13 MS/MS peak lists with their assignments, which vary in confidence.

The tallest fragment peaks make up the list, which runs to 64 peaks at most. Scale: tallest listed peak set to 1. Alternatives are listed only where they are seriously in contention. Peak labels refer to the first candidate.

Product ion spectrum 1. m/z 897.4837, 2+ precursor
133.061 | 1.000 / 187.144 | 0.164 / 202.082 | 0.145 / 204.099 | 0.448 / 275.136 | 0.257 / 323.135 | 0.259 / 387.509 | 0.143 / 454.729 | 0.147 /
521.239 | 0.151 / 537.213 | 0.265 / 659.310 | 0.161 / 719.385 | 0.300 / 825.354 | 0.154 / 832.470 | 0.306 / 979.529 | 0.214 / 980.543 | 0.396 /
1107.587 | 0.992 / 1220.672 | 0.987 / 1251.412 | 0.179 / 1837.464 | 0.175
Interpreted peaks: 719.385 = y7, 832.470 = y8 +I, 979.529 = y9 +F, 1107.587 = y10 +Q, 1220.672 = y11 +L, 202.082 = b2 +SN
Match: SNSTALLQFISGFGPVR, probability 90%
Calculated mass: 1792.9472 Da
Mass error: +3.2 ppm
Share of listed intensity explained: 43%

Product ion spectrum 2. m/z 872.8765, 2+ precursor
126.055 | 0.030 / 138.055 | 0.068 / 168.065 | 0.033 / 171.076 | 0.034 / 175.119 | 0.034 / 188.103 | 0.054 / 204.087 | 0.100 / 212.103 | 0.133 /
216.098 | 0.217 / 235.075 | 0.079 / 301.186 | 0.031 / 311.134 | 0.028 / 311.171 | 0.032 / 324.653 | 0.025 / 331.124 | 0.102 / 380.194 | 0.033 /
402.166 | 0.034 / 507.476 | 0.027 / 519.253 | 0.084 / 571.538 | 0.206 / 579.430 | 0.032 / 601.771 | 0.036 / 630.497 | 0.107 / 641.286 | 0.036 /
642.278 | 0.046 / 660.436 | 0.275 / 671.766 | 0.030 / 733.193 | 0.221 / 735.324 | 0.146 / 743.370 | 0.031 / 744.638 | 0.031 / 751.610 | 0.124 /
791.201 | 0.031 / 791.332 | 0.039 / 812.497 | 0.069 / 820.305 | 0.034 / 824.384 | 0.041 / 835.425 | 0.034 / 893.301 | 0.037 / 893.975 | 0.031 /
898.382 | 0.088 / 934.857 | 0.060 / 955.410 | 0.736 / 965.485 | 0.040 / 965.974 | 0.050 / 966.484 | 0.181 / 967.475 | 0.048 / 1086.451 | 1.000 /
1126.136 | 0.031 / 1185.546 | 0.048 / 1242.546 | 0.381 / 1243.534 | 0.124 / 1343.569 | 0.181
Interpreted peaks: 175.119 = y1 +R, 519.253 = y4 +ENT, 735.324 = y6 +SE, 898.382 = y7 +Y, 955.410 = y8 +G, 1086.451 = y9 +M, 1242.546 = y11 +GV, 1343.569 = y12 +T, 216.098 = b2 +NT, 331.124 = b3 +D, 402.166 = b4 +A, 641.286 = b7-H2O, 642.278 = b7-NH3, 188.103 = a2
Match: NTDATGVMGYSEENTR, probability 99%
Calculated mass: 1743.7370 Da
Mass error: +0.8 ppm
Share of listed intensity explained: 54%

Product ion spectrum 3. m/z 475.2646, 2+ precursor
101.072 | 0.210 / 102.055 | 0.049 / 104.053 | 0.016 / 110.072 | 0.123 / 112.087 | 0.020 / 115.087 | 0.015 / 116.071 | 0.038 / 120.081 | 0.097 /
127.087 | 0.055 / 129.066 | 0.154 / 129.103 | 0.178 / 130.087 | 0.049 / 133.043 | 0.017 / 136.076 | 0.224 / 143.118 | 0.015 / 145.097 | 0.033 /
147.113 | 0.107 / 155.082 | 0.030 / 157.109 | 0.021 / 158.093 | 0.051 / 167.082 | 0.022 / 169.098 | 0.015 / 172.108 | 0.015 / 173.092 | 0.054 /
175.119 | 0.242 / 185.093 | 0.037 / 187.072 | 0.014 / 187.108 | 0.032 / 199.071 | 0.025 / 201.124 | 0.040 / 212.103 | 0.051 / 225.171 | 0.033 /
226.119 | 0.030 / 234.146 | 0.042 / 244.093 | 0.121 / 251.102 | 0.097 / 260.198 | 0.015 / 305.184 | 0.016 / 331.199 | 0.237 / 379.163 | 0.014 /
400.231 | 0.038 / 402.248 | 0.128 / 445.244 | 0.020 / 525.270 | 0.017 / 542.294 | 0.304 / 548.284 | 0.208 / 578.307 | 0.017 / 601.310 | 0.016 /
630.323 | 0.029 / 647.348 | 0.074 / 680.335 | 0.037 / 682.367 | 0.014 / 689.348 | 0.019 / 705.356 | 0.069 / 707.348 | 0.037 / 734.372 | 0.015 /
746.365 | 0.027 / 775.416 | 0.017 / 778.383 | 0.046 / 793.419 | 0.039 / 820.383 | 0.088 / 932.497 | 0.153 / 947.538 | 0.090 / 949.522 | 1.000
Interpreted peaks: 175.119 = y1 +R, 402.248 = y3 +VQ, 680.335 = y5 +YD, 793.419 = y6 +I, 548.284 = b4, 647.348 = b5 +V, 775.416 = b6 +Q, 157.109 = y1-H2O, 158.093 = y1-NH3, 630.323 = b5-NH3, 949.522 = p, 101.072 = Q immonium, 112.087 = R-NH3 immonium, 136.076 = Y immonium
Match: RIYDVQR, probability 98%
Calculated mass: 948.5141 Da
Mass error: +0.6 ppm
Share of listed intensity explained: 45%

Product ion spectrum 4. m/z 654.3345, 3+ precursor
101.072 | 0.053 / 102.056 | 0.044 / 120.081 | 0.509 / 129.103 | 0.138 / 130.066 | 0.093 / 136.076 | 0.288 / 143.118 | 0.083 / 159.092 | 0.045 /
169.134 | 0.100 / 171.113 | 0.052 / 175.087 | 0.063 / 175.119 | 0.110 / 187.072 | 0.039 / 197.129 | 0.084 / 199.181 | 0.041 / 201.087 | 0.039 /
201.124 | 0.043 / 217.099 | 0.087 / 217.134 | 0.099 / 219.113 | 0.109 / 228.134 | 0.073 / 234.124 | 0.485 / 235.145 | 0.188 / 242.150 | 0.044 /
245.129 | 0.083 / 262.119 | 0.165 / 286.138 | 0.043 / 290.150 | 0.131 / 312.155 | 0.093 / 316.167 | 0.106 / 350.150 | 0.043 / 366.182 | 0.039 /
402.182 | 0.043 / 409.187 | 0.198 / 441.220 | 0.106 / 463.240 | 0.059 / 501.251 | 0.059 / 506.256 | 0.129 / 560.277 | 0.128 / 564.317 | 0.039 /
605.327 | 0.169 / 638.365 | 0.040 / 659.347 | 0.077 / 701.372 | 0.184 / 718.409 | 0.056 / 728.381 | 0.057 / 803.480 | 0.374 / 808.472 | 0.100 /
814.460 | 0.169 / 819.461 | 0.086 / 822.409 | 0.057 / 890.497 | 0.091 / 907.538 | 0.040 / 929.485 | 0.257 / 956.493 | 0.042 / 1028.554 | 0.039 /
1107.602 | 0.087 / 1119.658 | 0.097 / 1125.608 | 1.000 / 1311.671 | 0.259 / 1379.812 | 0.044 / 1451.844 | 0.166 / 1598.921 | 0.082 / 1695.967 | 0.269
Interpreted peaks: 175.119 = y1 +R, 441.220 = y3 +HE, 701.372 = y5 +FI, 814.460 = y6 +I, 929.485 = y7 +D, 1028.554 = y8 +V, 1125.608 = y9 +P, 1311.671 = y11 +GE, 262.119 = b2 +NF, 409.187 = b3 +F, 1107.602 = y9-H2O, 234.124 = a2, 143.118 = int(AV-CO), 169.134 = int(PV-CO), 171.113 = int(AV), 187.072 = int(GE), 197.129 = int(PV), 219.113 = int(FA), 228.134 = int(AVG), 242.150 = int(AAV), 286.138 = int(VGE), 290.150 = int(FAA), 312.155 = int(PVD), 366.182 = int(FFA), 102.056 = E immonium, 120.081 = F immonium
Match: NFFAAVGEPVDIFIHER, probability 99%
Calculated mass: 1959.9843 Da
Mass error: -1.3 ppm
Share of listed intensity explained: 55%

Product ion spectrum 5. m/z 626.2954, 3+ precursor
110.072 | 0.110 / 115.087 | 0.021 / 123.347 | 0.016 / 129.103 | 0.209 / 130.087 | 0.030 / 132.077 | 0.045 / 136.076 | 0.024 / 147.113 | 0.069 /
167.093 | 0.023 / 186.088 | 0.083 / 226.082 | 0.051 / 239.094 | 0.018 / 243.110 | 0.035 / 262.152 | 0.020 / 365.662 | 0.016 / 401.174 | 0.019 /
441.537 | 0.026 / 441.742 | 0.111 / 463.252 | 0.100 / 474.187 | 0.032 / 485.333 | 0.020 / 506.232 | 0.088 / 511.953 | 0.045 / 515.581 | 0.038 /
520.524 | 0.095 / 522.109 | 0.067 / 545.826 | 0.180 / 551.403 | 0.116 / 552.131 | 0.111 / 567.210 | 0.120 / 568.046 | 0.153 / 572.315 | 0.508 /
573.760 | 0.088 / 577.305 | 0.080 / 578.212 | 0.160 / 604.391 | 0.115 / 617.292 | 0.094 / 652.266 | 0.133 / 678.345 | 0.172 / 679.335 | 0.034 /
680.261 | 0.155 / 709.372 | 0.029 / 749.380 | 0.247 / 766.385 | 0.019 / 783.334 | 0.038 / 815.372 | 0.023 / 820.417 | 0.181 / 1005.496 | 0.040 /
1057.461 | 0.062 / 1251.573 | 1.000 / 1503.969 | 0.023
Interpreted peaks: 147.113 = y1 +K, 463.252 = y5, 678.345 = y7 +SQ, 749.380 = y8 +A, 820.417 = y9 +A, 1005.496 = y11 +NA, 243.110 = b2 +NQ, 1057.461 = b13, 129.103 = y1-H2O, 130.087 = y1-NH3, 226.082 = b2-NH3, 783.334 = b10-H2O
Match: NQGTGGTGGAANAAASQSGATK, probability 90%
Calculated mass: 1875.8671 Da
Mass error: -1.4 ppm
Share of listed intensity explained: 23%

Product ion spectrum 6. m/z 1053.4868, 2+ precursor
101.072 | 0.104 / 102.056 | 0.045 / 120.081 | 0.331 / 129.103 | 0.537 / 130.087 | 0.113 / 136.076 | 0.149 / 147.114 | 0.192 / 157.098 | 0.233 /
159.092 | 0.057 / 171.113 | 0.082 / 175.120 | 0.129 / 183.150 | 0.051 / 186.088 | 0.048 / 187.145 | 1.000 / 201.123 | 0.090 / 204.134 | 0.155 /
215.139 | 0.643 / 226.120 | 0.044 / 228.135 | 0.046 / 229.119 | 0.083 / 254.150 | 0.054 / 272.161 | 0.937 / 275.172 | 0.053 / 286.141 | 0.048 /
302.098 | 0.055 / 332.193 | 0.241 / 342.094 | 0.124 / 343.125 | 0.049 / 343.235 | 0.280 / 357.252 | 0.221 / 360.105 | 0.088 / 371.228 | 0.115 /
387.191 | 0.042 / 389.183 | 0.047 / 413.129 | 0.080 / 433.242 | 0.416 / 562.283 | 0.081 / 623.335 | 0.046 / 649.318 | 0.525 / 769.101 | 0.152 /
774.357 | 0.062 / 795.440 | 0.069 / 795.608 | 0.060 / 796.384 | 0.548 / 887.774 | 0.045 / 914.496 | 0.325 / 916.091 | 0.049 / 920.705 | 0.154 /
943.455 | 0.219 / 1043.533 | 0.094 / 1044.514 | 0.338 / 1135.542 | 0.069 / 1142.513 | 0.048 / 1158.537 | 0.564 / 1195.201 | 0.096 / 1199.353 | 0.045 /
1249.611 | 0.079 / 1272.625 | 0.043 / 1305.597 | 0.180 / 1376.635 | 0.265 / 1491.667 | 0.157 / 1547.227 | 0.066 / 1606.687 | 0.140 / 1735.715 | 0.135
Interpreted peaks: 147.114 = y1 +K, 204.134 = y2 +G, 275.172 = y3 +A, 332.193 = y4 +G, 433.242 = y5 +T, 562.283 = y6 +E, 649.318 = y7 +S, 796.384 = y8 +F, 943.455 = y9 +F, 1044.514 = y10 +T, 1158.537 = y11 +N, 1305.597 = y12 +F, 1376.635 = y13 +A, 1491.667 = y14 +D, 1606.687 = y15 +D, 1735.715 = y16 +E, 215.139 = b2 +TI, 272.161 = b3 +G, 371.228 = b4 +V, 129.103 = y1-H2O, 130.087 = y1-NH3, 254.150 = b3-H2O, 187.145 = a2, 343.235 = a4, 157.098 = int(GV), 171.113 = int(IG), 186.088 = int(GAG), 201.123 = int(VE-CO), 229.119 = int(VE), 286.141 = int(GVE), 302.098 = int(DDA), 342.094 = int(EDD-H2O), 360.105 = int(EDD), 102.056 = E immonium, 120.081 = F immonium
Match: TIGVEDDAFNTFFSETGAGK, probability 99%
Calculated mass: 2104.9589 Da
Mass error: +0.1 ppm
Share of listed intensity explained: 78%

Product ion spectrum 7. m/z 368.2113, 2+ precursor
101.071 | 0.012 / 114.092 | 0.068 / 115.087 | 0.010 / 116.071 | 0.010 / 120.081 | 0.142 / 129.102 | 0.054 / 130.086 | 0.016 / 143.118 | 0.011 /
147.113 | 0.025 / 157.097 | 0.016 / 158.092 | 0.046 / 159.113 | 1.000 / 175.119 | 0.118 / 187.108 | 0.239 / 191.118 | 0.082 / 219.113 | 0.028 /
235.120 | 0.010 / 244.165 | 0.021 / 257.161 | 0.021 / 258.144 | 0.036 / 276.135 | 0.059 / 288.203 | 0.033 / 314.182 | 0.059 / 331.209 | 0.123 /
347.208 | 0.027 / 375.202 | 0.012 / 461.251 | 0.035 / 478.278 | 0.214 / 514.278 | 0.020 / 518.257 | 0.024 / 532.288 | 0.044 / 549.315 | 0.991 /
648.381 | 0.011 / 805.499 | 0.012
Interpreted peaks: 175.119 = y1 +R, 331.209 = y3 +GV, 478.278 = y4 +F, 549.315 = y5 +A, 648.381 = y6 +V, 187.108 = b2 +SV, 258.144 = b3 +A, 158.092 = y1-NH3, 257.161 = y2-NH3, 314.182 = y3-NH3, 461.251 = y4-NH3, 532.288 = y5-NH3, 159.113 = a2, 129.102 = int(GV-CO), 157.097 = int(GV), 191.118 = int(AF-CO), 219.113 = int(AF), 276.135 = int(AFG), 375.202 = int(VAFG), 120.081 = F immonium
Match: SVAFGVR, probability 99%
Calculated mass: 734.4075 Da
Mass error: +0.7 ppm
Share of listed intensity explained: 92%

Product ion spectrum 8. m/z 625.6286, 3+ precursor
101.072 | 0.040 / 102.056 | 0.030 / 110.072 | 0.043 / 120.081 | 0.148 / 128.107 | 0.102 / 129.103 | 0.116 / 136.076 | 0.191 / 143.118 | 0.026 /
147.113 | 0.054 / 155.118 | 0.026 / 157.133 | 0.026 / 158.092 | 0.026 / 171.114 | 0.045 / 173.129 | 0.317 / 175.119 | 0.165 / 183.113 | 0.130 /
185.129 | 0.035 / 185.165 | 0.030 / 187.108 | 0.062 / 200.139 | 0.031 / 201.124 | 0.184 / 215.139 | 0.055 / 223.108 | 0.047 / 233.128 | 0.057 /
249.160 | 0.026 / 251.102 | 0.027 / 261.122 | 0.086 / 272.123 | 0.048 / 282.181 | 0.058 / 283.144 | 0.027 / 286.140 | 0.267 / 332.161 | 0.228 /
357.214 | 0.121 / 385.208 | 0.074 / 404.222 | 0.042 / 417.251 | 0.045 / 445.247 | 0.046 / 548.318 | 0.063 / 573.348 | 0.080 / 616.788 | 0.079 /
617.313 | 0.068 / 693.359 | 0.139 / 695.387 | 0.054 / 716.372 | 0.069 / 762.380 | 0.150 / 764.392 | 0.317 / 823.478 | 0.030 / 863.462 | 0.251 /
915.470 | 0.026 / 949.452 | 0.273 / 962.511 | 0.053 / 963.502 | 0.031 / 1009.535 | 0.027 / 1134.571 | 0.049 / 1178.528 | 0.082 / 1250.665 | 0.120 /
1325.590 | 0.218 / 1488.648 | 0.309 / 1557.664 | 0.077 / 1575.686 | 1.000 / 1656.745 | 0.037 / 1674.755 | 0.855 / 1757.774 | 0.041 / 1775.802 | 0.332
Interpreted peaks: 175.119 = y1 +R, 573.348 = y4 +ELR, 949.452 = y7 +TC[Carbamidomethyl]D, 1178.528 = y9 +ND, 1325.590 = y10 +F, 1488.648 = y11 +Y, 1575.686 = y12 +S, 1674.755 = y13 +V, 1775.802 = y14 +T, 201.124 = b2 +VT, 158.092 = y1-NH3, 1557.664 = y12-H2O, 1656.745 = y13-H2O, 183.113 = b2-H2O, 282.181 = b3-H2O, 173.129 = a2, 187.108 = int(VS), 223.108 = int(SY-CO), 251.102 = int(SY), 102.056 = E immonium, 120.081 = F immonium, 136.076 = Y immonium
Match: VTVSYFNDTC[Carbamidomethyl]DELRR, probability 99%
Calculated mass: 1873.8629 Da
Mass error: +0.6 ppm
Share of listed intensity explained: 59%

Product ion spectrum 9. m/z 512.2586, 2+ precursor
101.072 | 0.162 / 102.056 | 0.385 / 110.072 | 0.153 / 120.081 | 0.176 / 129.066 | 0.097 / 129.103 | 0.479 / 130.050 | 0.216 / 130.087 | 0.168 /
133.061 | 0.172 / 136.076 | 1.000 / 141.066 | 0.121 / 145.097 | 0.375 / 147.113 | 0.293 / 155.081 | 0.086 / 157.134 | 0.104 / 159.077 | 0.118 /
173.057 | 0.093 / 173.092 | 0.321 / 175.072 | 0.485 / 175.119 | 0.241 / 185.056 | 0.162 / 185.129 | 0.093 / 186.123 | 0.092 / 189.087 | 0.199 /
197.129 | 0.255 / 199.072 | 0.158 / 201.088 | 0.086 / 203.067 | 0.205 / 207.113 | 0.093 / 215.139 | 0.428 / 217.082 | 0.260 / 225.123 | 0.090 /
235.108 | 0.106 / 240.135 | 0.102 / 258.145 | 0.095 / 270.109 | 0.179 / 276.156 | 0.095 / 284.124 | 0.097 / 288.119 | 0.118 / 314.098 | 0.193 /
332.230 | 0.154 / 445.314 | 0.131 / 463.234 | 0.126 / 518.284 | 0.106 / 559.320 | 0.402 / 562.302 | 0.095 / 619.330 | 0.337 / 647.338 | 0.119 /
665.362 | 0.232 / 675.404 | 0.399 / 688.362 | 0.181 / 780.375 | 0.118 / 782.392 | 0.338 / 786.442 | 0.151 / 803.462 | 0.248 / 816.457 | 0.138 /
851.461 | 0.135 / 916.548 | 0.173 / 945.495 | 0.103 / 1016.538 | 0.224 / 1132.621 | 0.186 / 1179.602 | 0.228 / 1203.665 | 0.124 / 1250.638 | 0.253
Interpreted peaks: 175.119 = y1 +R, 647.338 = y5, 159.077 = b2 +GT, 141.066 = b2-H2O, 102.056 = E immonium, 120.081 = F immonium
Match: GTAFTIEER, probability 65% / EISMVVC[Carbamidomethyl]GK picked at isotope +1, probability 20%

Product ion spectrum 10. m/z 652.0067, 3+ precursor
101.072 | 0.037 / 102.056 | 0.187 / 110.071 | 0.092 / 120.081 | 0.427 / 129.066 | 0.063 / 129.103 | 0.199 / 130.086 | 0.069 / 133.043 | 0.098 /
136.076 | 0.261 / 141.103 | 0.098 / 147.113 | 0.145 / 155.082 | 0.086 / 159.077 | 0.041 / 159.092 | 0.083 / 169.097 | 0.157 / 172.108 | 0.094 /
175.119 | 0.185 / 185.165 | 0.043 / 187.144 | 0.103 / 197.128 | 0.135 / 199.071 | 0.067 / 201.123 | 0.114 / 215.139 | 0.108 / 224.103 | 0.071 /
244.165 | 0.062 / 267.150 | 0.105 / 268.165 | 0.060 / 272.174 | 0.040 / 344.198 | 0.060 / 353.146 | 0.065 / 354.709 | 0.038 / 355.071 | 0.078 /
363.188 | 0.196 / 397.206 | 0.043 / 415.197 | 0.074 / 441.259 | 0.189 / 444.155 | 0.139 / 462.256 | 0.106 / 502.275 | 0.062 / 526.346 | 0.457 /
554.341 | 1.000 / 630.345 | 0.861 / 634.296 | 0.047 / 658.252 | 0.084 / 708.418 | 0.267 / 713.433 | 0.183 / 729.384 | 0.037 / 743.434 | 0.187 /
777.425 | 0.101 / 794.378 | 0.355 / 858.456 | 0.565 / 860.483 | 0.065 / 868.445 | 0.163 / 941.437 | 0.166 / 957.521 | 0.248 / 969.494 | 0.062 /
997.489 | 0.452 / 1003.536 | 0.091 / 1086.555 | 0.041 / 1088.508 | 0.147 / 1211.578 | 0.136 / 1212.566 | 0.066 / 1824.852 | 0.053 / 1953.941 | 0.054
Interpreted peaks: 147.113 = y1 +K, 363.188 = y3 +SE, 462.256 = y4 +V, 267.150 = y5++ +A, 630.345 = y6 +P, 743.434 = y7 +L, 858.456 = y8 +D, 957.521 = y9 +V, 1086.555 = y10 +E, 441.259 = b4, 554.341 = b5 +L, 708.418 = b7 +PG, 354.709 = b7++, 868.445 = b8 +C[Carbamidomethyl], 997.489 = b9 +E, 1211.578 = b11 +VD, 129.103 = y1-H2O, 130.086 = y1-NH3, 526.346 = a5, 969.494 = a9, 141.103 = int(PA-CO), 155.082 = int(PG), 169.097 = int(PA), 268.165 = int(LPG), 397.206 = int(DLPA), 444.155 = int(PGC[Carbamidomethyl]E), 658.252 = int(PGC[Carbamidomethyl]EVD), 102.056 = E immonium, 133.043 = C(cam) immonium
Match: RGINLPGC[Carbamidomethyl]EVDLPAVSEK, probability 99%
Calculated mass: 1952.9990 Da
Mass error: -0.4 ppm
Share of listed intensity explained: 63%

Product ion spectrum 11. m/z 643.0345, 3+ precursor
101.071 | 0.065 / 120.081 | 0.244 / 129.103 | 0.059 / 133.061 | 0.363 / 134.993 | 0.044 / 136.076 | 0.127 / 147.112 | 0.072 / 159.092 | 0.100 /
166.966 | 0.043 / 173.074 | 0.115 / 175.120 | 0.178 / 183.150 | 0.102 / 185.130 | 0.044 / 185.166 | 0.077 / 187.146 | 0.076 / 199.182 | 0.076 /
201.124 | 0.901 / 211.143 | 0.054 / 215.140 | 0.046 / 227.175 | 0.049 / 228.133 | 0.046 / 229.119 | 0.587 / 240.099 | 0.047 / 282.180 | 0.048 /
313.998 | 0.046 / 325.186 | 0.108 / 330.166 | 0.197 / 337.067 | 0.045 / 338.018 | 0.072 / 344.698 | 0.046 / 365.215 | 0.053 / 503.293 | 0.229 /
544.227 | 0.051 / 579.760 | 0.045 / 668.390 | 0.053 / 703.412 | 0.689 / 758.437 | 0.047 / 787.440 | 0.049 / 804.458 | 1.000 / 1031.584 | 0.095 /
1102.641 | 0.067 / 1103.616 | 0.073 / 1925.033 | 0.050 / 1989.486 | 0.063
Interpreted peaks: 175.120 = y1 +R, 503.293 = y4 +NLT, 703.412 = y6 +SI, 804.458 = y7 +T, 1031.584 = y9 +NL, 229.119 = b2 +DI, 330.166 = b3 +T, 787.440 = y7-NH3, 201.124 = a2, 183.150 = int(PL-CO), 185.130 = int(LA), 187.146 = int(IT-CO), 211.143 = int(PL), 215.140 = int(IT), 228.133 = int(NL), 282.180 = int(PLA)
Match: DITPLATLANLTSINLTR, probability 90%
Calculated mass: 1926.0786 Da
Mass error: +1.6 ppm
Share of listed intensity explained: 65%

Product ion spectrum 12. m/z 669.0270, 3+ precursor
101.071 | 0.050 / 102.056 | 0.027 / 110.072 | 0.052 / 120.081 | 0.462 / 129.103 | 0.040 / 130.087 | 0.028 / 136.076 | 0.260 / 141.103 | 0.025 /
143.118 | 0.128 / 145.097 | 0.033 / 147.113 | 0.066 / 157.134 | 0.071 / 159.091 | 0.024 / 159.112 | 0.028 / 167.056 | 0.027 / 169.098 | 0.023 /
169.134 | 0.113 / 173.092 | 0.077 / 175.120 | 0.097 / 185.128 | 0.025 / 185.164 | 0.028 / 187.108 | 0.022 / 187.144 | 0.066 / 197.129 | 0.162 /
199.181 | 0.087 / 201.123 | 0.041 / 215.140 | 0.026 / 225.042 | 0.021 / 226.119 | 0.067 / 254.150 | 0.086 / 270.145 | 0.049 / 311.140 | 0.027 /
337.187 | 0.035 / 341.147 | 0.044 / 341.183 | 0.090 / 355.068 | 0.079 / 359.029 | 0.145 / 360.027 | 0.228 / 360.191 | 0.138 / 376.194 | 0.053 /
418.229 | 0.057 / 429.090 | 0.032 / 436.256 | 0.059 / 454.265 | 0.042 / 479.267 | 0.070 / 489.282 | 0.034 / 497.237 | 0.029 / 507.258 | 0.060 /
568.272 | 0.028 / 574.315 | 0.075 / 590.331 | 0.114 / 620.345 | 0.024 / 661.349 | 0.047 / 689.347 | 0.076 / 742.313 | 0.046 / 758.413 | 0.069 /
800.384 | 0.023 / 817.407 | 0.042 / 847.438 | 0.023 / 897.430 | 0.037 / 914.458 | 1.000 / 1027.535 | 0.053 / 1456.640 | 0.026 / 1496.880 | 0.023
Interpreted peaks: 147.113 = y1 +K, 418.229 = y4 +AAE, 574.315 = y6 +GV, 689.347 = y7 +D, 817.407 = y8 +Q, 914.458 = y9 +P, 1027.535 = y10 +L, 173.092 = b2 +AT, 129.103 = y1-H2O, 130.087 = y1-NH3, 800.384 = y8-NH3, 897.430 = y9-NH3, 254.150 = b3-H2O, 341.183 = b4-H2O, 454.265 = b5-H2O, 145.097 = a2, 159.112 = int(VS-CO), 169.098 = int(VS-H2O), 169.134 = int(PV-CO), 187.108 = int(VS), 197.129 = int(PV), 201.123 = int(TV), 226.119 = int(PQ), 311.140 = int(YF), 341.147 = int(PQD), 360.191 = int(PVY), 497.237 = int(PQDGV), 507.258 = int(PVYF), 568.272 = int(PQDGVA), 620.345 = int(PVYFL), 101.071 = Q immonium, 102.056 = E immonium, 120.081 = F immonium, 136.076 = Y immonium
Match: ATVSIPVYFLPQDGVAAEK, probability 90%
Calculated mass: 2004.0568 Da
Mass error: +1.2 ppm
Share of listed intensity explained: 65%

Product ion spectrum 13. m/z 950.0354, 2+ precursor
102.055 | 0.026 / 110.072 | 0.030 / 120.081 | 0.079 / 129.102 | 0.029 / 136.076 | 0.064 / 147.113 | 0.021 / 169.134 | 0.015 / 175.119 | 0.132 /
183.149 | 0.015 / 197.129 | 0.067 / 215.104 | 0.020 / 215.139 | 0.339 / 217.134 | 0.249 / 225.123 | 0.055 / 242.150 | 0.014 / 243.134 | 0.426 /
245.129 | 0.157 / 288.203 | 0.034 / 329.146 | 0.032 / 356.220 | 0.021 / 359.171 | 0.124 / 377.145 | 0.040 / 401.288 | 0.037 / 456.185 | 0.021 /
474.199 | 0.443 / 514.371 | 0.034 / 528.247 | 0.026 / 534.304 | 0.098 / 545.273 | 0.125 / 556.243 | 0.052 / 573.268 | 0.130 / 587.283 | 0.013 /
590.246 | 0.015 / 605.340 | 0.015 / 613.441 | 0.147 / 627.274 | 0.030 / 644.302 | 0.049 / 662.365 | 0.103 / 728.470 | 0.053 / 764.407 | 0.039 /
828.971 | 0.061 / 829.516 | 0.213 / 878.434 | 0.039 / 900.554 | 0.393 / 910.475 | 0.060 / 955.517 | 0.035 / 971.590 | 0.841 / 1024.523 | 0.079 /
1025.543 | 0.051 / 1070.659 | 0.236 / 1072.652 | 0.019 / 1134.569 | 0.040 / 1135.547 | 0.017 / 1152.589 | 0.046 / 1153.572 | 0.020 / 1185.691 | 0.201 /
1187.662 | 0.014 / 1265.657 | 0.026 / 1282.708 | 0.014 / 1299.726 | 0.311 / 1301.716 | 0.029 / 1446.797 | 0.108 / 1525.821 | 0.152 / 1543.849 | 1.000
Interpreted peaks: 175.119 = y1 +R, 288.203 = y2 +L, 401.288 = y3 +L, 514.371 = y4 +L, 613.441 = y5 +V, 728.470 = y6 +D, 829.516 = y7 +T, 900.554 = y8 +A, 971.590 = y9 +A, 1070.659 = y10 +V, 1185.691 = y11 +D, 1299.726 = y12 +N, 1446.797 = y13 +F, 1543.849 = y14 +P, 828.971 = y15++ +I, 243.134 = b2 +EI, 356.220 = b3 +I, 1282.708 = y12-NH3, 225.123 = b2-H2O, 910.475 = b8-H2O, 102.055 = a1, 215.139 = a2, 215.104 = int(DV), 217.134 = int(PF-CO), 242.150 = int(VAA), 245.129 = int(PF), 329.146 = int(NDV), 359.171 = int(PFN), 377.145 = int(FND), 474.199 = int(PFND), 573.268 = int(PFNDV), 644.302 = int(PFNDVA), 120.081 = F immonium
Match: EIIPFNDVAATDVLLLR, probability 99%
Calculated mass: 1898.0513 Da
Mass error: +2.6 ppm
Share of listed intensity explained: 82%

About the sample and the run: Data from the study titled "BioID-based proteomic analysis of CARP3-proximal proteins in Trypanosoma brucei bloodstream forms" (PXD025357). The sample under study is from Trypanosoma brucei. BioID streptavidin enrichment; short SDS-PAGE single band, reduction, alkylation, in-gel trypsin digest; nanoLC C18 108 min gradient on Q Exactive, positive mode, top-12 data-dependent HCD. The digest was prepared with trypsin. Instrument for these spectra: Q Exactive. Peaks come from MaxQuant's processed lists, in which most multiply charged fragments are given as 1+.